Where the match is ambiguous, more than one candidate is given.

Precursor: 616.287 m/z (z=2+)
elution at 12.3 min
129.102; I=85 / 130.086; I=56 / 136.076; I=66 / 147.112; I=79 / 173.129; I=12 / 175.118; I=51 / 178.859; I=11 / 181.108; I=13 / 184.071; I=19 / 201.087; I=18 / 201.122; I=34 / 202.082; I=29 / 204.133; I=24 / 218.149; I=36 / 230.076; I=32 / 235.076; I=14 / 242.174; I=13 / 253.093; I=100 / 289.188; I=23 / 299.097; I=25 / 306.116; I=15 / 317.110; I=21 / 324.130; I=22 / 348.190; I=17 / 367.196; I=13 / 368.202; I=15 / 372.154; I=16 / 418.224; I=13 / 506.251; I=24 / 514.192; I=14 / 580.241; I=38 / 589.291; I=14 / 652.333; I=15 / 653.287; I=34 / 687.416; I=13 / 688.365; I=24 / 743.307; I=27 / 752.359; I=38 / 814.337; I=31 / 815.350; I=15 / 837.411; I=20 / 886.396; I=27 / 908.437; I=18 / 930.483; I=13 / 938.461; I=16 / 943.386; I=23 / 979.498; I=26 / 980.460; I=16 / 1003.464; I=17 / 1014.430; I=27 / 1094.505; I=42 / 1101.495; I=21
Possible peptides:
1) HDAANAYAEAAK | 99%
Modified residues: none
Elemental formula: C52H78N16O19
Calculated monoisotopic mass: 1230.5629 Da
Neutral mass: 1230.559 Da
Order not shown by the fragments: N5-A6
Annotation: 147.11 [y_1+] | 218.15 [y_2+] | 289.19 [y_3+] | 418.22 [y_4+] | 652.33 [y_6+] | 837.41 [y_8+] | 908.44 [y_9+] | 979.50 [y_10+] | 1094.51 [y_11+] | 253.09 [b_2+] | 324.13 [b_3+] | 580.24 [b_6+] | 743.31 [b_7+] | 372.15 [b_7++] | 814.34 [b_8+] | 943.39 [b_9+] | 1014.43 [b_10+] | 129.10 [y_1-H2O+] | 130.09 [y_1-NH3+] | 201.12 [y_2-NH3+] | 306.12 [b_3-H2O+] | 201.09 [int AE] | 136.08 [imm. Y]

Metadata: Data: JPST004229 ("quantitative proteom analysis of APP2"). Organism(s): Arabidopsis thaliana. Digestion enzyme: trypsin. Recorded with HCD fragmentation (instrument: Orbitrap Exploris 480).